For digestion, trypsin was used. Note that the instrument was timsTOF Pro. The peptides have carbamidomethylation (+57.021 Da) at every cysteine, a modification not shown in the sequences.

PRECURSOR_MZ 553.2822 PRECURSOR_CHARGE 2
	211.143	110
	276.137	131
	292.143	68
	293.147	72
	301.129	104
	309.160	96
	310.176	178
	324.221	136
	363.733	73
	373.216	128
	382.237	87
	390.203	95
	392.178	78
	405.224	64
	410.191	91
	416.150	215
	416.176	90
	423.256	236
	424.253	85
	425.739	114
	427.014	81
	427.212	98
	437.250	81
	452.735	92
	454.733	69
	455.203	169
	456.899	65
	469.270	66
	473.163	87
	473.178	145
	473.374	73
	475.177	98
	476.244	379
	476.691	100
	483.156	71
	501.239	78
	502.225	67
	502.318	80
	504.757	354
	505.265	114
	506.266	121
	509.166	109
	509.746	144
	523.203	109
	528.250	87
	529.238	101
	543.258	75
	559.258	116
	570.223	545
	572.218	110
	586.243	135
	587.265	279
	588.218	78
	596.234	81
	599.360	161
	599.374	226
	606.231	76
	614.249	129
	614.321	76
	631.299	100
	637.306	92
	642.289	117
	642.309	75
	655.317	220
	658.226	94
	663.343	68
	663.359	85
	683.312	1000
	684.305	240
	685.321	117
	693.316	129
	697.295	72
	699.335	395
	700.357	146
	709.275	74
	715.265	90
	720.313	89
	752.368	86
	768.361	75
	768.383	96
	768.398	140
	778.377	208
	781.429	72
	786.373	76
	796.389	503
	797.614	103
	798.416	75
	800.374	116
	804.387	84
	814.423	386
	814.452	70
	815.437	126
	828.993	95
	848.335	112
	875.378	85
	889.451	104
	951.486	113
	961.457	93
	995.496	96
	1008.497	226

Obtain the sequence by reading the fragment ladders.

Charge 2+ and m/z 553.2822 put the neutral mass of the precursor at 1104.550 Da.

The y ions, taken from the C-terminus, build up from water plus a proton (19.018):
y2 310.176: +291.158 = tentatively K + Y, order unknown
y3 423.256: +113.080 = L/I
y 814.423: +391.167 = a stretch that the mass alone does not identify
y 951.486: +137.063 = H
y 1008.497: +57.011 = G
MH+ minus the last y ion: 97.06 = P

Reading from the N-terminal end, the b series starts at a proton (1.007):
b 292.143: +291.136 = tentatively Q + Y, order unknown
b 455.203: +163.060 = Y
b 570.223: +115.020 = D
b 683.312: +113.089 = L/I
b 796.389: +113.077 = L/I
From the last b ion to the whole peptide (MH+, less water): 291.16 = tentatively K + Y, order unknown

Partial sequence: PGHYDLL[291.158]. Each L may be isoleucine.

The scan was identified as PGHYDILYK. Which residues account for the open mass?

YK weighs 291.158, for the gap of 291.158.
The peptide's calculated mass is 1104.560 Da.

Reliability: very high, 99%
Matched peaks:
mz,ion
310.176,y2 +YK
423.256,y3 +L
814.423,y6 +YDI
951.486,y7 +H
476.244,y7²⁺
1008.497,y8 +G
504.757,y8²⁺
292.143,b3 +PGH
455.203,b4 +Y
570.223,b5 +D
683.312,b6 +I
796.389,b7 +L
293.147,y2-NH3
778.377,b7-H2O
655.317,a6
768.398,a7
392.178,int. YDI
416.150,int. HYD
505.265,int. YDIL
529.238,int. HYDI